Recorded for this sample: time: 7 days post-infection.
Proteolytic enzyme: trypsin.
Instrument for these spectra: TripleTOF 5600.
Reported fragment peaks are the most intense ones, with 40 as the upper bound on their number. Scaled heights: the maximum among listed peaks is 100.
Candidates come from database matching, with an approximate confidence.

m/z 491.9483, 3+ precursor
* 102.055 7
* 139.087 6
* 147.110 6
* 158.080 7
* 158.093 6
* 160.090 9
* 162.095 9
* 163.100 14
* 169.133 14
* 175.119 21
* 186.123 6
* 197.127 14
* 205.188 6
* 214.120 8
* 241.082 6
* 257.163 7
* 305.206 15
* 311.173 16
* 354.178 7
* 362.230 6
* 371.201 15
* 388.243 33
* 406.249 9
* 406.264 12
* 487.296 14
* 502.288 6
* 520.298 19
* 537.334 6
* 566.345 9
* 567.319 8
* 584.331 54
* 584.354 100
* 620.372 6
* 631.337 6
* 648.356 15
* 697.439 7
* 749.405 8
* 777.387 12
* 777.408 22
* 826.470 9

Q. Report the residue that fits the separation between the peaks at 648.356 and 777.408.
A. The residue matching the gap of 129.052 is glutamate (E), residue mass 129.043.

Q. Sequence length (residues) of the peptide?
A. 10 amino acid residues.

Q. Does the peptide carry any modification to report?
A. Yes, the peptide has an iTRAQ 8-plex tag on the N-terminus.

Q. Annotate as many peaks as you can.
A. y1 175.119 | y4 487.296 | y5 584.354 | y6 697.439 | y7 826.470 | b1 406.264 | b2 520.298 | b3 648.356 | b4 777.408 | y1-NH3 158.093 | y2-NH3 257.163 | y3-NH3 371.201 | y5-NH3 567.319 | b2-H2O 502.288 | b3-NH3 631.337 | a3 620.372 | a4 749.405 | PV-CO internal 169.133 | VN-CO internal 186.123 | PV internal 197.127 | VN internal 214.120 | PVN internal 311.173 | immonium E 102.055

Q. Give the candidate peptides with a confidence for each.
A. [iTRAQ8plex]-TNQEIPVNVR - confident, 99%

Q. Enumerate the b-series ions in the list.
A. b1, b2, b3 and b4.

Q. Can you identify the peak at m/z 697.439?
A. m/z 697.439 is assigned as y6, that is, the last 6 residues (IPVNVR), charge 1+.

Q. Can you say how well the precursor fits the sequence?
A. Computed m/z 491.9491, giving -1.6 ppm error.